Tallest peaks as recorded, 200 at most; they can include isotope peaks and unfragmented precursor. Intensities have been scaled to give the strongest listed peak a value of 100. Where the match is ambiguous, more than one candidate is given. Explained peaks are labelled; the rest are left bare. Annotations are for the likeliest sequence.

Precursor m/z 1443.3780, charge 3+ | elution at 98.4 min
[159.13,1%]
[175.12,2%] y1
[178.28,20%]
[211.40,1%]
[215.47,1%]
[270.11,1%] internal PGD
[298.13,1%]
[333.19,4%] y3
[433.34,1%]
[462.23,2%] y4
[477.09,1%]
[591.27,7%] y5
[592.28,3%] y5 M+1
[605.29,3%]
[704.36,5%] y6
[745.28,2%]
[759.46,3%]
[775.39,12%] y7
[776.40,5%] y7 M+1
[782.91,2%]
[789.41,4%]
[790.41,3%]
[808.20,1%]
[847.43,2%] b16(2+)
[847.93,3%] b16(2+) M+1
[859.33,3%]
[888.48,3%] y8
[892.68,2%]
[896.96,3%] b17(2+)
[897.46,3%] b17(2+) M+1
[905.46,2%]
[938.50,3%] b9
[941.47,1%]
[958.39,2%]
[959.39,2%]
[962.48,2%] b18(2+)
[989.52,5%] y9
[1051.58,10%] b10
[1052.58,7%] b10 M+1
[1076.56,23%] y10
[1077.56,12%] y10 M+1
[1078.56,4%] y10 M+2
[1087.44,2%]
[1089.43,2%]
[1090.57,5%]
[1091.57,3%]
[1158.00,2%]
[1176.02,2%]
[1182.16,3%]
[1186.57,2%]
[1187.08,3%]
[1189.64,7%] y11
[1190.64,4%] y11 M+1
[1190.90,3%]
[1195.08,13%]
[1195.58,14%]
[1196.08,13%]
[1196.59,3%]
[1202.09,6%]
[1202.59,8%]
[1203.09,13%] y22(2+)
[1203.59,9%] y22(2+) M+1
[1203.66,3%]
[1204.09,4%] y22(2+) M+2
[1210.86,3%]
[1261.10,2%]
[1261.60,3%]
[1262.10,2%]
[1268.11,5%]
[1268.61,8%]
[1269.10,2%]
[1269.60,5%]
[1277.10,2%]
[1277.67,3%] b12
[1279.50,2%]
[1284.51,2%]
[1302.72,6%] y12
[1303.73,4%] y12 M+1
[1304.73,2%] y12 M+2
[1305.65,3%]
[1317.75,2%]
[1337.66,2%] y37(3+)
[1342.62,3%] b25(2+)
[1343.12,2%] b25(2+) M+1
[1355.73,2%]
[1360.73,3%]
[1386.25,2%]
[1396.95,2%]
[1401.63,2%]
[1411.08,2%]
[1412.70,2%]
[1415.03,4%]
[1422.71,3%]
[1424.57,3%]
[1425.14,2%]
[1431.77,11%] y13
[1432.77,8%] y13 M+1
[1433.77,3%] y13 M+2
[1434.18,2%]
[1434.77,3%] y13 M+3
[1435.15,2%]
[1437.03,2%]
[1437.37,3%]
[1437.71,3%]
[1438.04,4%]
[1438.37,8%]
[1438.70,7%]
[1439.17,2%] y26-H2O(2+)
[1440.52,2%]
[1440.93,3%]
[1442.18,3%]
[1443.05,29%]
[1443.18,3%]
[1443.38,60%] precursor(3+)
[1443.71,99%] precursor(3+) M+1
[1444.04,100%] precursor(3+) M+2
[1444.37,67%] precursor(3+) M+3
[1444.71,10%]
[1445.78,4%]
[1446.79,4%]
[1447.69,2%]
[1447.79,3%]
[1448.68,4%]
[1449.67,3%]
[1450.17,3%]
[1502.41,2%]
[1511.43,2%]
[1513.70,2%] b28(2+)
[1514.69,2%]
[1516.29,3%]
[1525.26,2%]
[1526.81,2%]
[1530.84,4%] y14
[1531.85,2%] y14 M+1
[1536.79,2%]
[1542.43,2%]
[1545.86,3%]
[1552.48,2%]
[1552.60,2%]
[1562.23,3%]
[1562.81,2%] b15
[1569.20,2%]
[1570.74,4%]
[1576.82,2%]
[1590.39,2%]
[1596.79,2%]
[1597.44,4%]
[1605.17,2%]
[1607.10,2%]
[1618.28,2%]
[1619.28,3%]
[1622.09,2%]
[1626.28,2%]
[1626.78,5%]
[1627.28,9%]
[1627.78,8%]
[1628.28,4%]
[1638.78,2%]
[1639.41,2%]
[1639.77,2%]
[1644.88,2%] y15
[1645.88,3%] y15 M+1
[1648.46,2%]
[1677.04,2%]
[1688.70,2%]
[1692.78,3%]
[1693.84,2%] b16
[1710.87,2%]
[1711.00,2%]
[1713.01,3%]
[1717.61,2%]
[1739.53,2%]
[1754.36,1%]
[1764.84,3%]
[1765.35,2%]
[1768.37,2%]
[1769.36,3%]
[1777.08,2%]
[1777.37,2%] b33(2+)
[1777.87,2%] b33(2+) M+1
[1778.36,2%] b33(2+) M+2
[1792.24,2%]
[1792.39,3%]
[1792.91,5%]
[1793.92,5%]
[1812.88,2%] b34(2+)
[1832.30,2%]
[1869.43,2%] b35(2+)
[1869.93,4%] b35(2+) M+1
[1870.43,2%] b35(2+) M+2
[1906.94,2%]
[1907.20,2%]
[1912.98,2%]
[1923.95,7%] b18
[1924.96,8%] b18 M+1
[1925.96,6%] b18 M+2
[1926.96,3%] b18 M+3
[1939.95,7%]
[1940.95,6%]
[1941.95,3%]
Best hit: TTDVTGIIHLPEGVEMVMPGDNTEM[Oxidation]NVELISTIAIEEGTR
Match confidence: 50%
Next best: TTDVTGIIHLPEGVEMVM[Oxidation]PGDNTEMNVELISTIAIEEGTR, probability 45%
The site of the modification is ambiguous.
Protein's organism: Bacillus subtilis | Observed mass: 4327.112 Da

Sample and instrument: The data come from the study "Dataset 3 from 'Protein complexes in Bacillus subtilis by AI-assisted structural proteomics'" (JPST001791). Species sampled: Bacillus subtilis subsp. subtilis str. 168. Sample details: strain: 168; material: cells, soluble proteome; treatment: in-cell crosslinking with DSSO; extract: crosslinked peptides enriched by cation exchange and size exclusion chromatography. Peptides were produced with trypsin as the protease. Tandem mass spectra were obtained on Orbitrap Fusion Lumos.